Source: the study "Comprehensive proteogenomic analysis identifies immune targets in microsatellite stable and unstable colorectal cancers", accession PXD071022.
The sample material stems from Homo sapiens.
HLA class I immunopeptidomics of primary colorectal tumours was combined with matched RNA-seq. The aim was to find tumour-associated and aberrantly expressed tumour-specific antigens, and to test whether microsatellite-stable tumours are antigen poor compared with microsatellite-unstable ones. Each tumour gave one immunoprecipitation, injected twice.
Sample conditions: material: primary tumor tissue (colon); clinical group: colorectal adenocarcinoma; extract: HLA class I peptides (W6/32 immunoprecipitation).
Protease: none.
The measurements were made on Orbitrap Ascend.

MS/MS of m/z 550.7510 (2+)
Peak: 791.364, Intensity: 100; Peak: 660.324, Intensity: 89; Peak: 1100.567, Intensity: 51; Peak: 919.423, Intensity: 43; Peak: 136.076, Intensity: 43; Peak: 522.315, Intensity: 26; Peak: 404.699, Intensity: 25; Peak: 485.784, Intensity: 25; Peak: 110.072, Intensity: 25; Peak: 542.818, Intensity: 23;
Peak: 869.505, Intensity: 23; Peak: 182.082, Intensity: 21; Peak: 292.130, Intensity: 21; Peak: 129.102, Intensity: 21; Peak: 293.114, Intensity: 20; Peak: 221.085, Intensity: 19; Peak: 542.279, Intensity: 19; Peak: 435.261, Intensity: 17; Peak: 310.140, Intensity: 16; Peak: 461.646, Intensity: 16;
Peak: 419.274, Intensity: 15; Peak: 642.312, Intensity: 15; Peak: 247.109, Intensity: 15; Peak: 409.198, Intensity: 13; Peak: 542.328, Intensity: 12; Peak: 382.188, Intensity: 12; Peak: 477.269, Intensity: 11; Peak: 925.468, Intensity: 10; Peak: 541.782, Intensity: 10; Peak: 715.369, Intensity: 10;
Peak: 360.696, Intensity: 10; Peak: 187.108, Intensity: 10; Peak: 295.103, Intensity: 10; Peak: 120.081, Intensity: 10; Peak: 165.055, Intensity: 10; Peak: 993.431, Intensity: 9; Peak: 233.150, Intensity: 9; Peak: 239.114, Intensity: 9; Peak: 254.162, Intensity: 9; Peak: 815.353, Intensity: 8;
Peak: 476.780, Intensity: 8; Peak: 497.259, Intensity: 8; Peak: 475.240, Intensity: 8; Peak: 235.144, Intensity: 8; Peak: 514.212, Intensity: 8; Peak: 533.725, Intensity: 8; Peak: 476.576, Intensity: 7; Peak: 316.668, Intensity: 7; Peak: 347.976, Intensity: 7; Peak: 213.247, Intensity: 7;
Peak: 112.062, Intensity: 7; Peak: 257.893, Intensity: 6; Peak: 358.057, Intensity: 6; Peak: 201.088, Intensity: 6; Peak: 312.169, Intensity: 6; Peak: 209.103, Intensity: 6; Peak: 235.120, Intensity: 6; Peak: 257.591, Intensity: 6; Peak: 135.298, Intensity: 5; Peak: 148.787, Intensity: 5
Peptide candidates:
1) HTHVGQMQY	99%
Modified residues: none
Molecular formula: C47H69N15O14S
Theoretical neutral mass: 1099.4869 Da
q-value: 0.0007
Organism: Homo sapiens
Residues whose order the peaks leave open: H1-T2, H3-V4, G5-Q6
Fragment matches: imm. H 110.072, imm. Y 136.076, y1 182.082, b2 239.114, y2-H2O 292.130, y2-NH3 293.114, y2 310.140, b4 475.240, b6-H2O 642.312, b6 660.324, b7 791.364, b8 919.423